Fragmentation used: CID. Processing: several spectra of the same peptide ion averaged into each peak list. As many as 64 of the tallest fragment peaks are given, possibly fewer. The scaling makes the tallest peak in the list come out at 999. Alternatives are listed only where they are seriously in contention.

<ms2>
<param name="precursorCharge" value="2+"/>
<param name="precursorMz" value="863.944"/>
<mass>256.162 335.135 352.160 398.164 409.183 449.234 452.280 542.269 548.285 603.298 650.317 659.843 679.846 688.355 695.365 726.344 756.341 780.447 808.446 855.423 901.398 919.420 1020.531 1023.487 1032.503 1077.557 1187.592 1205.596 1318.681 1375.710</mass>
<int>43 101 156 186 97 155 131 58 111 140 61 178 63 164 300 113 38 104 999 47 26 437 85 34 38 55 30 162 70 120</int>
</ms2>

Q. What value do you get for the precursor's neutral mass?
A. 1725.873 Da, from (m/z − 1.00728) × 2.

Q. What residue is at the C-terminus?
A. Phenylalanine, symbol F.

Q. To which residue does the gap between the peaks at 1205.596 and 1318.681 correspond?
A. Delta = 113.085; match: leucine or isoleucine (L/I) (residue mass 113.084).

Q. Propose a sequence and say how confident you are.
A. APIAVGDALPDGQLGWF
Confidence in the match: firm, 99%

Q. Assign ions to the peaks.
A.
352.160 y2
398.164 internal-PDGQ
409.183 y3
452.280 b5
650.317 y5
695.365 b8
780.447 a9
808.446 b9
855.423 precursor-NH3++
901.398 y8-H2O
919.420 y8
1020.531 b11
1032.503 y9
1077.557 b12
1187.592 b13-H2O
1205.596 b13
1318.681 b14
1375.710 b15